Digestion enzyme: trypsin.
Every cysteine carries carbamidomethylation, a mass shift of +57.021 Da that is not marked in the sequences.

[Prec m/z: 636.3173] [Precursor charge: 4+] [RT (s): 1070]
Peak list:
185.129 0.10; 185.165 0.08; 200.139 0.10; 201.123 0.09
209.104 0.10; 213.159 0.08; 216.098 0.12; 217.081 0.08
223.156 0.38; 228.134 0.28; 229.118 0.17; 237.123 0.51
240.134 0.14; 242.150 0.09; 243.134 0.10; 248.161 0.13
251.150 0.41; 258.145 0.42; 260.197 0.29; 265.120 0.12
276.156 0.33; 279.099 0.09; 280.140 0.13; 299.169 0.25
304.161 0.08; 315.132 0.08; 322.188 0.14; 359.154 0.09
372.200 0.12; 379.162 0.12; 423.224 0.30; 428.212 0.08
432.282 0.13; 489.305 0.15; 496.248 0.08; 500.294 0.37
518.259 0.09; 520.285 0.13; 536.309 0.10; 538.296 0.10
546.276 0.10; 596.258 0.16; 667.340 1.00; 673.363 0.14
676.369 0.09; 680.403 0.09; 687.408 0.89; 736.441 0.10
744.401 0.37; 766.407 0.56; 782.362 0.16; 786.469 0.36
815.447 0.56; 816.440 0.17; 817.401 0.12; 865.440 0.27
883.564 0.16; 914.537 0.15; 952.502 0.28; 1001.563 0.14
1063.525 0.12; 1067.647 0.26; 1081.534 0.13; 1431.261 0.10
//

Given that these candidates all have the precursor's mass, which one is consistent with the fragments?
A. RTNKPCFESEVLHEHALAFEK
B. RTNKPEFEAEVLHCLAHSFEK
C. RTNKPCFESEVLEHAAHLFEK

Answer: C
Number of matched b and y ions: 6 for A, 4 for B and 10 for C.

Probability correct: 0.99
Annotation: y2 = 276.16 | y3 = 423.22 | y4 = 536.31 | y5 = 673.36 | y6 = 744.40 | y7 = 815.45 | y8 = 952.50 | y9 = 1081.53 | b3 = 372.20 | b4 = 500.29 | y2-18 = 258.15 | y9-18 = 1063.53 | int. HAA = 280.14 | int. AHL = 322.19